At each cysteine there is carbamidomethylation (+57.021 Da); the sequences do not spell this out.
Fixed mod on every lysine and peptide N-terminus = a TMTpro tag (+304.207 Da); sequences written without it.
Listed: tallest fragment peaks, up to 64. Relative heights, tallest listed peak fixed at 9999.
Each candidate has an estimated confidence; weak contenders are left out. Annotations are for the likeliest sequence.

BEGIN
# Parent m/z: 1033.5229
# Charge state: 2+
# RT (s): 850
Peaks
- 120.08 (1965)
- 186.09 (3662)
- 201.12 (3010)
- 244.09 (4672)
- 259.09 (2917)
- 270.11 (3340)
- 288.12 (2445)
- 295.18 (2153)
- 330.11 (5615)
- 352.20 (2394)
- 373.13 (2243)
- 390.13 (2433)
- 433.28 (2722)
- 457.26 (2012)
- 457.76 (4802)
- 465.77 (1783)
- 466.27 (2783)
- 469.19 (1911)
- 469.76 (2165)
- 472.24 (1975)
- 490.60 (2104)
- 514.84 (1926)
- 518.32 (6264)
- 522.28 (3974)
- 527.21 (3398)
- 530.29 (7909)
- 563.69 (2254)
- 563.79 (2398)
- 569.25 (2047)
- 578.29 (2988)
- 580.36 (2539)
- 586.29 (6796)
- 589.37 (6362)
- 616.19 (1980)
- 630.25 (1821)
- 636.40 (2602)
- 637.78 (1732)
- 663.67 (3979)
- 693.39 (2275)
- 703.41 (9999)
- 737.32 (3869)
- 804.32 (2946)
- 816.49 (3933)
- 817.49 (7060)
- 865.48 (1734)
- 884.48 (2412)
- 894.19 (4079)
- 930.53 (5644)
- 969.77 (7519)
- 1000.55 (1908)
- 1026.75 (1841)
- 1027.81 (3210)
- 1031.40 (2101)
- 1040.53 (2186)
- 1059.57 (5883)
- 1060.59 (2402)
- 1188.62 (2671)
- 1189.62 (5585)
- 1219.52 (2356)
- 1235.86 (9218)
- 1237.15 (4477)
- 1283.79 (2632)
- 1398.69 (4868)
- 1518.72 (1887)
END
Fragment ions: b2 at 518.32, b3 at 589.37, b4 at 703.41, b5 at 816.49, b6 at 930.53, b7 at 1059.57, b8 at 1188.62, b11-NH3 at 1518.72
Best candidate: NVANINEEMESLTANI
Estimated probability: 85%
Alternatives: anything else (confidence 15%)
Modified residues: only the fixed ones | Elemental formula: C80[13C]7H145N21[15N]2O32S | Matched intensity: 19% | Cleavages seen: 7 of 15 | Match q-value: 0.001 | From protein: Kinesin-like protein KIF21A (KIF21A, Q7Z4S6) | Residues: 981-996 | Protein's organism: Homo sapiens | Termini: one end was not made by the enzyme | Residues whose order the peaks leave open: N1-V2, M9-I16

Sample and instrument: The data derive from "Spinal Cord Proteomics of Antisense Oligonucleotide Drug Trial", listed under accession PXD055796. Sample source (organism): Homo sapiens. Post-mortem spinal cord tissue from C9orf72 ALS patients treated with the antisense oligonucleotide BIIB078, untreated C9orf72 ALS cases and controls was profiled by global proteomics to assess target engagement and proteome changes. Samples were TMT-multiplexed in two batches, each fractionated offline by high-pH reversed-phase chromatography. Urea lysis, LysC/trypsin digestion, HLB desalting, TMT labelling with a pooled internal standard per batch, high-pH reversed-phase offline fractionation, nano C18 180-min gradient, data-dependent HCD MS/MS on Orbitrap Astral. Recorded for this sample: run type: fraction series; material: spinal cord tissue; extract: high-pH reversed-phase peptide fraction; fraction: 55. Proteins were digested with trypsin. Fragmentation by HCD; spectra measured on Orbitrap Astral.